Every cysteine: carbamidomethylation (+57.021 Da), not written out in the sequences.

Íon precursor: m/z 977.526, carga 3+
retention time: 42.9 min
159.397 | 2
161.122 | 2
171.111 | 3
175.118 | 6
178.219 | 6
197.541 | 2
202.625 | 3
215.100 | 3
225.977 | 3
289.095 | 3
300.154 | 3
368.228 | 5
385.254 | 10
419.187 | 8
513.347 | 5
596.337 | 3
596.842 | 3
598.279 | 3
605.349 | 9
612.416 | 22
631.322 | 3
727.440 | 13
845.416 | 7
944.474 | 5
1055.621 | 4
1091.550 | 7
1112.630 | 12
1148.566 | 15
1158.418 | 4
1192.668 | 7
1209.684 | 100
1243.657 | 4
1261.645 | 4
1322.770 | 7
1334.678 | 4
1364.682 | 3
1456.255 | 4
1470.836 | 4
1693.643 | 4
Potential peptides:
* (carb)-TKGGMIVDVFGIEAFLPGSQIDVKPIR [0.85]
* something unlisted [0.15]
Mods: carbamylation on the N-terminus
Molecular formula: C133H216N34O38S
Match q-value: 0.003
Species: Flavobacterium johnsoniae
Measured neutral mass: 2929.556 Da
Annotation: GI internal 171.111; y1 175.118; VD internal 215.100; GIE internal 300.154; y3-NH3 368.228; y3 385.254; DVFG internal 419.187; y4 513.347; y11-H2O 2+ 596.337; y11-NH3 2+ 596.842; PGSQID internal 598.279; y11 2+ 605.349; y5 612.416; b6 631.322; y6 727.440; b8 845.416; b9 944.474; y9 1055.621; b10 1091.550; y10 1112.630; b11 1148.566; y11-NH3 1192.668; y11 1209.684; b12-H2O 1243.657; b12 1261.645; y12 1322.770

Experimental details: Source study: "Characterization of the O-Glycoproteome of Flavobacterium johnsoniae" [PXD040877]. The sample is from Flavobacterium johnsoniae UW101. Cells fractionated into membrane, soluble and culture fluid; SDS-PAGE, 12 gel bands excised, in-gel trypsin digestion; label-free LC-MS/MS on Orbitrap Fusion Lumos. Sample details: strain: UW101; material: soluble fraction; extract: SDS-PAGE gel bands, trypsin digest. The enzyme used for digestion was trypsin. What were the spectra measured on? Orbitrap Fusion Lumos.